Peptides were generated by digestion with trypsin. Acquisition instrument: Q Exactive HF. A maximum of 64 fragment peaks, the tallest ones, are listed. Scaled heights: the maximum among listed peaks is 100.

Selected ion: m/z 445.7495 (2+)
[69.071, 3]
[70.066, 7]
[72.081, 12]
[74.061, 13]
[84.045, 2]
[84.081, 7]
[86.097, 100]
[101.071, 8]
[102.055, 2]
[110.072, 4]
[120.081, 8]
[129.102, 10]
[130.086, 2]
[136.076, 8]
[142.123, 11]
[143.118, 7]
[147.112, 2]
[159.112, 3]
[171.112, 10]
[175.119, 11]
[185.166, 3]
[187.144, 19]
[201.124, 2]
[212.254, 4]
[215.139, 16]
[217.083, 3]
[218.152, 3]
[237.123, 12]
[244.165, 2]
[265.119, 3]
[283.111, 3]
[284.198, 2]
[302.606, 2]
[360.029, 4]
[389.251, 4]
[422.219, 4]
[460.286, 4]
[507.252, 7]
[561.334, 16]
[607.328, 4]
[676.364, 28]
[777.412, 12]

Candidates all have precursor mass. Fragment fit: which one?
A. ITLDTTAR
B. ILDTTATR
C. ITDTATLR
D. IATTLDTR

Option C, ITDTATLR. Count the b and y ions that match: 4 for A, 2 for B, 7 for C and 2 for D.

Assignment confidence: firm
Marked peaks: 74.061 Imm-T, 86.097 Imm-L/I, 175.119 y1, 187.144 a2, 215.139 b2, 217.083 internal-TD, 389.251 y3, 460.286 y4, 561.334 y5, 676.364 y6, 777.412 y7